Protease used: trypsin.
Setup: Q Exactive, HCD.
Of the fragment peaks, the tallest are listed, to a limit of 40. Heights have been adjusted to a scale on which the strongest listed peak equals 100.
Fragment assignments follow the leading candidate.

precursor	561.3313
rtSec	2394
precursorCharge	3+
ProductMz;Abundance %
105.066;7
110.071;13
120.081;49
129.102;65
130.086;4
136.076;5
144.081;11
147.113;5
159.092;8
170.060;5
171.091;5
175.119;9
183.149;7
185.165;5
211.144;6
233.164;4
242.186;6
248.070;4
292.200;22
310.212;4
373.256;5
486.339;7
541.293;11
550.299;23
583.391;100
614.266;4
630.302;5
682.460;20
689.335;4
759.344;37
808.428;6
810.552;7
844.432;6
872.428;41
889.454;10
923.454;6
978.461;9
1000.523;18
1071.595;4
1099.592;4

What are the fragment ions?
y1 (175.119), internal PL-CO (183.149), internal PL (211.144), internal LK (242.186), y5++ (292.200), internal VPL (310.212), y3 (373.256), y4 (486.339), b9-H2O++ (541.293), b9++ (550.299), y5 (583.391), b5 (630.302), y6 (682.460), b6 (759.344), y7 (810.552), a7 (844.432), b7 (872.428), b8 (1000.523), a9 (1071.595), b9 (1099.592)

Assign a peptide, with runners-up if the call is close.
AC[+57.0215]RELELKVPLVVR [confident]

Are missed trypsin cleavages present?
Yes: after R3 and K8 (2 in all).

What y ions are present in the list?
y1, y3, y4, y5, y6 and y7.

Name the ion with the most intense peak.
Ion: y5. m/z: 583.391. Corresponds to the last 5 residues (PLVVR), charge 1+.

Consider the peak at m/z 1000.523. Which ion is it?
Assignment for m/z 1000.523: b8, i.e. the first 8 residues (ACRELELK), charge 1+.